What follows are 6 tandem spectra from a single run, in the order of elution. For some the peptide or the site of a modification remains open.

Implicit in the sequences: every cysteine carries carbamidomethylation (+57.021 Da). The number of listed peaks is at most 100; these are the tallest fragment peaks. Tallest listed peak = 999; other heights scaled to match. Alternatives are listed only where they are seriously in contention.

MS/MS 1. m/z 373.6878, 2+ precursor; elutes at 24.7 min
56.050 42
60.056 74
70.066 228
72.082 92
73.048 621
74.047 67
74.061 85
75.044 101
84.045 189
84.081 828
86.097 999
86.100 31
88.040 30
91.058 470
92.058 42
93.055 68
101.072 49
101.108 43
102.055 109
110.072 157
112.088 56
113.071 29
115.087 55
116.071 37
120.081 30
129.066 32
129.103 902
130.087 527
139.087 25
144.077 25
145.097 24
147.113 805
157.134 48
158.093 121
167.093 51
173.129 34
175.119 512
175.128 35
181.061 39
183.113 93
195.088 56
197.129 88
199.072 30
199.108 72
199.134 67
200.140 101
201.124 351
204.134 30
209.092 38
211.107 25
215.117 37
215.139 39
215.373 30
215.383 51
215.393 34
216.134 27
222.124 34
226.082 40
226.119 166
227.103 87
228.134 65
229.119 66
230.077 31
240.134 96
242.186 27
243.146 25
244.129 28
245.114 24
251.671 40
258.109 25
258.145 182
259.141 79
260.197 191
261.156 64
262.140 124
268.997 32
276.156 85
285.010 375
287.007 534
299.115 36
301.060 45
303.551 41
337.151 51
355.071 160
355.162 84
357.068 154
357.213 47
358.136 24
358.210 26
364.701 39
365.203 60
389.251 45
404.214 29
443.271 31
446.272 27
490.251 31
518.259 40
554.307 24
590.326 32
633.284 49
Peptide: no reliable match

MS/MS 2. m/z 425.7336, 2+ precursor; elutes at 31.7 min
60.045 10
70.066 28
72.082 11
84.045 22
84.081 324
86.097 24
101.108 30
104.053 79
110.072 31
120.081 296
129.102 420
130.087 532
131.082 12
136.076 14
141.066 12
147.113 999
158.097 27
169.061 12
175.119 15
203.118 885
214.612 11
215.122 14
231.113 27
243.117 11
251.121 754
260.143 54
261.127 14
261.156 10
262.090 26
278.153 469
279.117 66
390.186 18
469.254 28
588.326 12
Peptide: unidentified

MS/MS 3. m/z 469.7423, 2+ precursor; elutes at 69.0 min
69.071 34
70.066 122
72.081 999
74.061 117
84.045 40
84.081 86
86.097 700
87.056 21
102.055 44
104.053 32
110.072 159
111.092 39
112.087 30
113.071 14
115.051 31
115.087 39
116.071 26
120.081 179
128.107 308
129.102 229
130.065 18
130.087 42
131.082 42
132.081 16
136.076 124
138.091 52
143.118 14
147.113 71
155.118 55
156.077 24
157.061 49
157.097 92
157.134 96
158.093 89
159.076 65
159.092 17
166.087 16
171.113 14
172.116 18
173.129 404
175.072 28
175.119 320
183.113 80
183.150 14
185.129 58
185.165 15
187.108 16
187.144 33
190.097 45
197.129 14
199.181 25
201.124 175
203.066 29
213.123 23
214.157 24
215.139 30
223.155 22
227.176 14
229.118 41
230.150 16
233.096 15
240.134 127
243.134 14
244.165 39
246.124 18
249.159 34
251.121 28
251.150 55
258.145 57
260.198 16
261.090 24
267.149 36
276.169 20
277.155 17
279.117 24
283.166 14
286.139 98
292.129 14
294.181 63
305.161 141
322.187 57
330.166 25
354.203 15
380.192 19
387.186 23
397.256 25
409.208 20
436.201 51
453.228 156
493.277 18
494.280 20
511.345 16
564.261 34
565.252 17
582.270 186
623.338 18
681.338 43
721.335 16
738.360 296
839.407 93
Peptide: no peptide assigned

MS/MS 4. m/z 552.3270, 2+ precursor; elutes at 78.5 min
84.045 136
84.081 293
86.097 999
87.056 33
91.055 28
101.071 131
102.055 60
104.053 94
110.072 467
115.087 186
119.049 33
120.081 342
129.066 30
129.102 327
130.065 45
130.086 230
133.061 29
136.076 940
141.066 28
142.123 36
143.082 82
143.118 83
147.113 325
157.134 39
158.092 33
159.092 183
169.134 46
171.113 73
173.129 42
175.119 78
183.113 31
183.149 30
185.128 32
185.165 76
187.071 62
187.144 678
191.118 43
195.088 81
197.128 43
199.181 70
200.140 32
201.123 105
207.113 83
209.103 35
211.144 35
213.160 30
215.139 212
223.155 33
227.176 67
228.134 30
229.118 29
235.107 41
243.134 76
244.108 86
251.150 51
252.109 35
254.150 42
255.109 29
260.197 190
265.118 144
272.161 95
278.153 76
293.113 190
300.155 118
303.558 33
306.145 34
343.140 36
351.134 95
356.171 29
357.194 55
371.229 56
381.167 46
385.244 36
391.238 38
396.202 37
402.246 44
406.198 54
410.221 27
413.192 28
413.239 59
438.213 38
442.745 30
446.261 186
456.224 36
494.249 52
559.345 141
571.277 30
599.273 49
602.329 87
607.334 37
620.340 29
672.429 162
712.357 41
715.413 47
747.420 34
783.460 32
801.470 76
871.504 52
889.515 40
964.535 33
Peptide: unknown

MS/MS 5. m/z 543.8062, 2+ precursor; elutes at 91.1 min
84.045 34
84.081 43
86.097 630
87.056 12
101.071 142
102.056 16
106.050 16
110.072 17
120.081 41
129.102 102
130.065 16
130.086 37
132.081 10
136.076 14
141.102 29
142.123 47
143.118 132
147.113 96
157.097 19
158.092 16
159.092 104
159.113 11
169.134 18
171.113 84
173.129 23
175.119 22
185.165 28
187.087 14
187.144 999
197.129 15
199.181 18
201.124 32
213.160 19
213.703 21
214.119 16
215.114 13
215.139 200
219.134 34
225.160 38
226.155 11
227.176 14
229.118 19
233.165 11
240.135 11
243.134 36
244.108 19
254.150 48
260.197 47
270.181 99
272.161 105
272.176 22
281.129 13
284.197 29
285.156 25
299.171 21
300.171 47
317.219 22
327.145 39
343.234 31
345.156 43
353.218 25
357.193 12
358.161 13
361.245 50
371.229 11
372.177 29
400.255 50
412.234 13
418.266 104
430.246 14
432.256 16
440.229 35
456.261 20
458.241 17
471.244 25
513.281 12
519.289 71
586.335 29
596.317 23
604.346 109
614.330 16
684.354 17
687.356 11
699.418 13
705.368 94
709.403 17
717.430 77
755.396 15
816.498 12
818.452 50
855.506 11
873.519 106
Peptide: LEEVVNALIS (prob. 0.80) / something else (prob. 0.20)
Labelled peaks:
86.097: imm(L/I)
215.139: a2+
243.134: b2+
219.134: y2+
84.045: imm(E-H2O)
201.124: y2-H2O+
372.177: b3+
471.244: b4+
285.156: internal-VNA
299.171: internal-NAL
684.354: b6+
102.056: imm(E)
106.050: y1+
755.396: b7+
358.161: internal-EEV
87.056: imm(N)

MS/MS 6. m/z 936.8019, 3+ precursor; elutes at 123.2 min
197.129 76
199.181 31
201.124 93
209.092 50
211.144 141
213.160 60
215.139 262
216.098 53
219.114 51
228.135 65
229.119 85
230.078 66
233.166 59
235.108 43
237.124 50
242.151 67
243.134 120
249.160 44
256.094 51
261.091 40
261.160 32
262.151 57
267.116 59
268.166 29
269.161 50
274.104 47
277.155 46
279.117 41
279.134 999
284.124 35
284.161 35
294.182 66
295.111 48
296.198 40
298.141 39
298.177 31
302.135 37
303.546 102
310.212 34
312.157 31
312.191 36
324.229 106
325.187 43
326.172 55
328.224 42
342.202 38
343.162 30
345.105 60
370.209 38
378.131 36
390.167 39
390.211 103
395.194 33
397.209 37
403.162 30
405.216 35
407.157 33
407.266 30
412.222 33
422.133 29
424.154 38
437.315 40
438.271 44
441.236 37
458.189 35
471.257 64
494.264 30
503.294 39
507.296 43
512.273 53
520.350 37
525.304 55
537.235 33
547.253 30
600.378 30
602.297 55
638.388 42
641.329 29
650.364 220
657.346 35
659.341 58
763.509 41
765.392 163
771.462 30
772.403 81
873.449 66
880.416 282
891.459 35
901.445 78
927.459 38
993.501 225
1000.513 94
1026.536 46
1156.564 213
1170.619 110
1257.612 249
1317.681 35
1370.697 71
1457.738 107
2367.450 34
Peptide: unidentified

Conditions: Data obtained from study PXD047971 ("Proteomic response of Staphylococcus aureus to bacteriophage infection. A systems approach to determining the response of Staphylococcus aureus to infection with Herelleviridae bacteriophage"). The origin of the sample is Staphylococcus aureus. Sample details: strain: SA191REV (sequence type 239); material: cells; medium: LB. The proteins were cleaved with trypsin. Instrument used: Q Exactive HF.